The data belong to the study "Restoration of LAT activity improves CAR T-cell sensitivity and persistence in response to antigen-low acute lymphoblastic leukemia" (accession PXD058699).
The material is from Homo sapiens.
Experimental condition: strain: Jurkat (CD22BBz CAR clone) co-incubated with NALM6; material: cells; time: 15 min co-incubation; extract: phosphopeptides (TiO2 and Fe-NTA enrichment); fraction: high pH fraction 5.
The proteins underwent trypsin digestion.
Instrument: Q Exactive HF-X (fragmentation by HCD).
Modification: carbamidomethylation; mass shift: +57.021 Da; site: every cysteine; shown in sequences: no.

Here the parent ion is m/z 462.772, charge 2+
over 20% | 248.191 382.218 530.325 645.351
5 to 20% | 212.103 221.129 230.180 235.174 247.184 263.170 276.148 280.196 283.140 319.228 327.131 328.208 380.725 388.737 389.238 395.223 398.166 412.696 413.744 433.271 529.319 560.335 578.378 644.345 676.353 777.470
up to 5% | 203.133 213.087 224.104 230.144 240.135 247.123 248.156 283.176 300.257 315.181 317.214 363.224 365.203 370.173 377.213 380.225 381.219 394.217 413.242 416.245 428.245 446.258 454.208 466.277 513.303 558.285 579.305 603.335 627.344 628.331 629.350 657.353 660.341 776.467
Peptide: FK[Label:2H(4)]DPNAPK[Label:2H(4)]
P(correct): 0.99
PTMs: a SILAC label on K2 and a SILAC label on K8
Chemical formula: C42H57[2H]8N11O12
Theoretical neutral mass: 923.5316 Da
Bonds covered: 6 of 7
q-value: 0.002
Stretches of unproven order: P7-K8
Interpreted peaks:
  530.325 y5
  645.351 y6
  248.191 y2
  398.166 int(DPNA)
  389.238 y7 2+
  395.223 b3
  280.196 b2
  283.140 int(PNA)
  777.470 y7
  319.228 y3
  230.180 y2-H2O
  380.725 y7-NH3 2+
  327.131 int(DPN)
  212.103 int(PN)
  433.271 y4
  263.170 b2-NH3
  627.344 y6-H2O
  248.156 int(K[Label:2H(4)]D)
  377.213 b3-H2O
  628.331 y6-NH3
  213.087 int(DP)
  416.245 y4-NH3